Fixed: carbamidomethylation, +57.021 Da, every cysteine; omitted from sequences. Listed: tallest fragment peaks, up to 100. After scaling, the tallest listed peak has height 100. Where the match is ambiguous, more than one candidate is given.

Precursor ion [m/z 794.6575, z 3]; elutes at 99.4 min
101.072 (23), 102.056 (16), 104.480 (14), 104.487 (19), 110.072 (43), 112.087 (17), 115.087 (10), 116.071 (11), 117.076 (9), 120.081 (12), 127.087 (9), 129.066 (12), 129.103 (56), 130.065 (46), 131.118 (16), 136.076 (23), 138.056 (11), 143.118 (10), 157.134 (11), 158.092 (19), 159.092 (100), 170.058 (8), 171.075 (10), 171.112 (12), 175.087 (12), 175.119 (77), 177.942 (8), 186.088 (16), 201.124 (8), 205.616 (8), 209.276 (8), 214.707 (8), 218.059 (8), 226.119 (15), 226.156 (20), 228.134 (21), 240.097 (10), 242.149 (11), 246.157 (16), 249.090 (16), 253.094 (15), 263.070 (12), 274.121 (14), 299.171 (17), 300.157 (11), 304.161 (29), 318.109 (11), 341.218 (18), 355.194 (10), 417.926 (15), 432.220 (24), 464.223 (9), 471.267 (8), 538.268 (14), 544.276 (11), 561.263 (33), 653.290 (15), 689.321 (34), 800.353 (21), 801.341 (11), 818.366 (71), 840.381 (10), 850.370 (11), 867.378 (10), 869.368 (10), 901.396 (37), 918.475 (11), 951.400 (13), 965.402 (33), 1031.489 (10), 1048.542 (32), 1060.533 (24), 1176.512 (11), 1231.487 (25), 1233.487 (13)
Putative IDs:
* LGETHDGSATM[Oxidation]DWM[Oxidation]EQEQER, probability 0.99
Mods: oxidation on M11 and oxidation on M14 | Molecular formula: C95H144N28O40S2 | Error: -1.2 ppm | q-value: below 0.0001 | Organism: Bordetella bronchiseptica | Precursor neutral mass: 2380.951 Da
Fragment annotation: 101.072 = imm Q; 102.056 = imm E; 110.072 = imm H; 112.087 = imm R-NH3; 143.118 = a2; 158.092 = y1-NH3; 159.092 = imm W; 171.112 = b2; 175.119 = y1; 249.090 = internal TM[Oxidation]; 253.094 = internal HD; 263.070 = internal M[Oxidation]D; 300.157 = b3; 304.161 = y2; 432.220 = y3; 538.268 = b5; 561.263 = y4; 653.290 = b6; 689.321 = y5; 800.353 = y6-H2O; 801.341 = y6-NH3; 818.366 = y6; 850.370 = b9-H2O; 901.396 = y7-CH4SO; 965.402 = y7; 1231.487 = b12

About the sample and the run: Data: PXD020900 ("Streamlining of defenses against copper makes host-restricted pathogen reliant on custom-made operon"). The sample material stems from Bordetella bronchiseptica. Experimental condition: material: cells; medium: Stainer-Scholte medium. Protease: trypsin. The instrument used was Q Exactive.